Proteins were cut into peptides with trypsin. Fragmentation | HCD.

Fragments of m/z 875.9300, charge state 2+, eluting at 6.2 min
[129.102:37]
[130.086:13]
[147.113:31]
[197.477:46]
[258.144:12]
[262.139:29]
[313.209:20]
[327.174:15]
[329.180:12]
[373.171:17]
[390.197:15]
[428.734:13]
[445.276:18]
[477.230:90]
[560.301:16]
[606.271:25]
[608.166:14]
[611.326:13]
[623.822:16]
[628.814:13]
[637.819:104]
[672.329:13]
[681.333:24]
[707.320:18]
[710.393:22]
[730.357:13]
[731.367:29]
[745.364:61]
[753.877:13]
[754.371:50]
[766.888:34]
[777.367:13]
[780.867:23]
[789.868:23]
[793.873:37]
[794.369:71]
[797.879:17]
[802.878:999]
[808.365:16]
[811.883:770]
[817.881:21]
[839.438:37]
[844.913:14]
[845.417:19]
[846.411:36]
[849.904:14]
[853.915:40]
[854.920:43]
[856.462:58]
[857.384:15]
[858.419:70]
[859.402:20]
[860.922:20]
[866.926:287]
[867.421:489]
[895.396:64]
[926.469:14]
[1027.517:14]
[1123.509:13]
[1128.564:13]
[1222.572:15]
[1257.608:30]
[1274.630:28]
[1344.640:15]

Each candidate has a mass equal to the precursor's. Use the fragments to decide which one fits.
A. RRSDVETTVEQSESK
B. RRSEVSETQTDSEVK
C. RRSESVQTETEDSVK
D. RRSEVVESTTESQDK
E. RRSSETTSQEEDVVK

Result: D, RRSEVVESTTESQDK.

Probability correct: 99%
Fragment ions: y1 147.11 | y2 262.14 | y3 390.20 | y4 477.23 | y5 606.27 | y6 707.32 | y7 808.37 | y8 895.40 | y10 1123.51 | y11 1222.57 | y14++ 797.88 | b2 313.21 | b7 856.46 | b7++ 428.73 | b11 1274.63 | b11++ 637.82 | b12++ 681.33 | b13++ 745.36 | b14++ 802.88 | y1-H2O 129.10 | y1-NH3 130.09 | y3-NH3 373.17 | b5-NH3 611.33 | b6-NH3 710.39 | b7-NH3 839.44 | b8-NH3 926.47 | b9-NH3 1027.52 | b10-NH3 1128.56 | b11-NH3 1257.61 | b11-H2O++ 628.81 | b12-NH3 1344.64 | b12-H2O++ 672.33 | b14-H2O++ 793.87 | b14-NH3++ 794.37 | parent-H2O++ 866.93 | parent-NH3++ 867.42